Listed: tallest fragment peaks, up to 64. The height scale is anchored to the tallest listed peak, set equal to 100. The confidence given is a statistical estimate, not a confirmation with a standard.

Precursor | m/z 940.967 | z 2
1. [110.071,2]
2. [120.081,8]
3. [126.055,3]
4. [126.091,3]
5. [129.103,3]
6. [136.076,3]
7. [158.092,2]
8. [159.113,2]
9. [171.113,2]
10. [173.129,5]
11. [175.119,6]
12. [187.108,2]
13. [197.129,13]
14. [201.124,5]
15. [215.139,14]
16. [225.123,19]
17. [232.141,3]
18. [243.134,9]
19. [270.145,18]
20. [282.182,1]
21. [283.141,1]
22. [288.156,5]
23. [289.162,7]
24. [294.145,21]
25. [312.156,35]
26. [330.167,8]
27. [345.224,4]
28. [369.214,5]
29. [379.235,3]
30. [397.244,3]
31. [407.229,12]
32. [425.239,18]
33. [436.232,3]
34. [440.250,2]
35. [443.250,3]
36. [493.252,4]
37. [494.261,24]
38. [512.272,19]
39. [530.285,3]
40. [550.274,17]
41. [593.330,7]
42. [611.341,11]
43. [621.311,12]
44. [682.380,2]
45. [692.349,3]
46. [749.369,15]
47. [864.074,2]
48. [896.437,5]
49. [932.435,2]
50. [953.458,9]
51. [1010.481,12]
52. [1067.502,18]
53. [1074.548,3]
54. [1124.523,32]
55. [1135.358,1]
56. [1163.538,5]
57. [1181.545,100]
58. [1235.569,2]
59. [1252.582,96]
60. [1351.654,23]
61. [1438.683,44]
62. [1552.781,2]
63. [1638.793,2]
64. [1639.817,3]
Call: [+42.0106]-SISISVAGGGGGFGAAGGFGGR [80%]
Assigned peaks:
- y15, 1181.545
- y16, 1252.582
- y18, 1438.683
- b3-H2O, 312.156
- y14, 1124.523
- y17, 1351.654
- b2-H2O, 225.123
- b5-H2O, 512.272
- y13, 1067.502
- b4-H2O, 425.239
- int. SIS-H2O, 270.145
- y6, 550.274
- y9, 749.369
- a2, 215.139
- y7, 621.311
- y12, 1010.481
- b6-H2O, 611.341
- y11, 953.458
- b2, 243.134
- b3, 330.167
- immonium F, 120.081
- y3, 289.162
- y1, 175.119
- int. SIS, 288.156
- y10, 896.437
- int. IS-CO, 173.129
- int. IS, 201.124
- y5, 493.252
- y2, 232.141
- b5, 530.285
- y8, 692.349
- b4, 443.250
- y4, 436.232
- int. SV-CO, 159.113
- y20, 1638.793
- int. SV, 187.108
- b7-H2O, 682.380
- y1-NH3, 158.092
- int. VA, 171.113

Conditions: Sample: Homo sapiens. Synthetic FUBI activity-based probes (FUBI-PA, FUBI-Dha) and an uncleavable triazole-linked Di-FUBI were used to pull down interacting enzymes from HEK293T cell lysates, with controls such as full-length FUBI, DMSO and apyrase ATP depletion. Sample conditions: strain: HEK293T; material: cell lysate pulldown; extract: neutravidin affinity pulldown. The digesting enzyme was trypsin. The experiment used Orbitrap Exploris 480 as its mass spectrometer. These are deconvoluted peaks, so an ion of higher charge, the precursor included, can appear at its 1+ m/z.